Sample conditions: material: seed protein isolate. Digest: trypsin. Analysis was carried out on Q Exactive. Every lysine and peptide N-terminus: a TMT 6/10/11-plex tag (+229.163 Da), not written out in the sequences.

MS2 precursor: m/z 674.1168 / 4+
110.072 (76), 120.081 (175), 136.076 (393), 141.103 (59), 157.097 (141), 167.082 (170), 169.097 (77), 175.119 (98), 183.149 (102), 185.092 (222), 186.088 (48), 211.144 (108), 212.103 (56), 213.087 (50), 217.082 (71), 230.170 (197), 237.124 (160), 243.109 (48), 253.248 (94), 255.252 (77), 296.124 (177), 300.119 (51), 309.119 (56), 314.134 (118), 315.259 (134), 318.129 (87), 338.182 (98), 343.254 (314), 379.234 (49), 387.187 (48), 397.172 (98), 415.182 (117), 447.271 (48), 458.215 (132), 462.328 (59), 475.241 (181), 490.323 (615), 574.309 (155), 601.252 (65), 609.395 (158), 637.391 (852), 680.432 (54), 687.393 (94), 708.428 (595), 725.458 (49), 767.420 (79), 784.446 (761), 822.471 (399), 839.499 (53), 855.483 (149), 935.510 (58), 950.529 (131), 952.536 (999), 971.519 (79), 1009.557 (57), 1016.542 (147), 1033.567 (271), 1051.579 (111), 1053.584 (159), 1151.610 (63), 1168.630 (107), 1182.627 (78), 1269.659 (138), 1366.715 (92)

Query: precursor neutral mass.
2692.438 Da, which is the difference m/z − 1.00728 multiplied by 4.

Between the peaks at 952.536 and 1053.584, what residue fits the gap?
Measured gap 101.048 versus residue mass 101.048: a match to threonine (T).

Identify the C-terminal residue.
R = arginine.

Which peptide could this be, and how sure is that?
1. IFFANQTYLPSETPAPLVHYR: 0.99

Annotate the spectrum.
110.072: imm H | 120.081: imm F | 136.076: imm Y | 141.103: PA-CO internal | 157.097: PS-CO internal | 167.082: PS-H2O internal | 169.097: PA internal | 175.119: y1 | 183.149: LP-CO internal | 185.092: PS internal | 186.088: AN internal | 211.144: LP internal | 217.082: SE internal | 230.170: tag ion | 243.109: NQ internal | 296.124: PSE-H2O internal | 300.119: SET-H2O internal | 314.134: PSE internal | 315.259: a1 | 318.129: SET internal | 338.182: y2 | 343.254: b1 | 379.234: PAPL internal | 415.182: PSET internal | 447.271: PLVH internal | 458.215: y3-NH3 | 462.328: a2 | 475.241: y3 | 490.323: b2 | 574.309: y4 | 609.395: a3 | 637.391: b3 | 680.432: a4 | 687.393: y5 | 708.428: b4 | 767.420: y6-NH3 | 784.446: y6 | 822.471: b5 | 855.483: y7 | 935.510: y8-NH3 | 950.529: b6 | 952.536: y8 | 1033.567: b7-H2O | 1051.579: b7 | 1053.584: y9 | 1182.627: y10 | 1269.659: y11 | 1366.715: y12

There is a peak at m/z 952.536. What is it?
The ion y8 accounts for m/z 952.536: the last 8 residues (PAPLVHYR), charge 1+.

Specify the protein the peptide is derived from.
Seed linoleate 9S-lipoxygenase-3 (LOX1.3, P09918, Pisum sativum), residues 163 to 183 (shared; other genes: 1).

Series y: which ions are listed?
y1, y2, y3, y4, y5, y6, y7, y8, y9, y10, y11 and y12.

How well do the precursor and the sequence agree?
The calculated m/z equals 674.1127; accordingly, the error equals +6.1 ppm.